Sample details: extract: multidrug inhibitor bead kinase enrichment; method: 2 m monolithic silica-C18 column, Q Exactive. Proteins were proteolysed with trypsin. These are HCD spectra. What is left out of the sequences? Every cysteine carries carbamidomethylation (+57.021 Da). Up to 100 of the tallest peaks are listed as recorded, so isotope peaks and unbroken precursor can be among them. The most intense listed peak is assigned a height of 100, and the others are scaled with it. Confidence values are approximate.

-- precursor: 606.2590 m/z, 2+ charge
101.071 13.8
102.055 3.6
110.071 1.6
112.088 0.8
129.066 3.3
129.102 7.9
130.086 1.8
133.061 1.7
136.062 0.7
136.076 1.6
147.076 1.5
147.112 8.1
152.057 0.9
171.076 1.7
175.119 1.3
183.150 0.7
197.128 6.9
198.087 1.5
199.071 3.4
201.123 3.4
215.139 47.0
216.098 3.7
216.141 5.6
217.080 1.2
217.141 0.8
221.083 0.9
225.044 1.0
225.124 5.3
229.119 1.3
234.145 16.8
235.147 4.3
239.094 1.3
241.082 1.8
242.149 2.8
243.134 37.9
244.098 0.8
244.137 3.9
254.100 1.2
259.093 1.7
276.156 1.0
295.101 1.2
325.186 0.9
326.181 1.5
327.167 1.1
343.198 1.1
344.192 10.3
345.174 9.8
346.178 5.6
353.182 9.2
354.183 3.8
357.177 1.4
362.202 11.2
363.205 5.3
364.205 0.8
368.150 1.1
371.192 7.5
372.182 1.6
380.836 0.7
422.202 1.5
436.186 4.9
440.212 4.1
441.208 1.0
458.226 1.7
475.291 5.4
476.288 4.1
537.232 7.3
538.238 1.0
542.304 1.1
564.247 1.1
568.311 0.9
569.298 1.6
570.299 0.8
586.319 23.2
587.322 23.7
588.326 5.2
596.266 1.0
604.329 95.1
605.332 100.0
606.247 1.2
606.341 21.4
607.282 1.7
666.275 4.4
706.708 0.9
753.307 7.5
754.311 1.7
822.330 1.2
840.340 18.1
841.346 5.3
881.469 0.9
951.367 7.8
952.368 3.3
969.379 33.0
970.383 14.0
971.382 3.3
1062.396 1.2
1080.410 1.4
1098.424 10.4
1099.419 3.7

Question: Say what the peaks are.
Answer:
m/z 147.11: y1 +K
m/z 276.16: y2 +E
m/z 436.19: y3 +C
m/z 537.23: y4 +T
m/z 666.28: y5 +E
m/z 753.31: y6 +S
m/z 840.34: y7 +S
m/z 969.38: y8 +E
m/z 1098.42: y9 +E
m/z 243.13: b2 +IE
m/z 129.10: y1-H2O
m/z 130.09: y1-NH3
m/z 368.15: y6-H2O++
m/z 822.33: y7-H2O
m/z 951.37: y8-H2O
m/z 1080.41: y9-H2O
m/z 225.12: b2-H2O
m/z 215.14: a2
m/z 102.06: imm(E)
m/z 216.14: a2 isotope
m/z 244.14: b2 isotope
m/z 538.24: y4 isotope
m/z 754.31: y6 isotope
m/z 841.35: y7 isotope
m/z 952.37: y8-H2O isotope
m/z 970.38: y8 isotope
m/z 971.38: y8 2nd isotope
m/z 1099.42: y9 isotope

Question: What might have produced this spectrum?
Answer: IEESSETCEK - 99%

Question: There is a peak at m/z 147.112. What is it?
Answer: The signal at m/z 147.112 corresponds to y1, namely the last residue (K), charge 1+.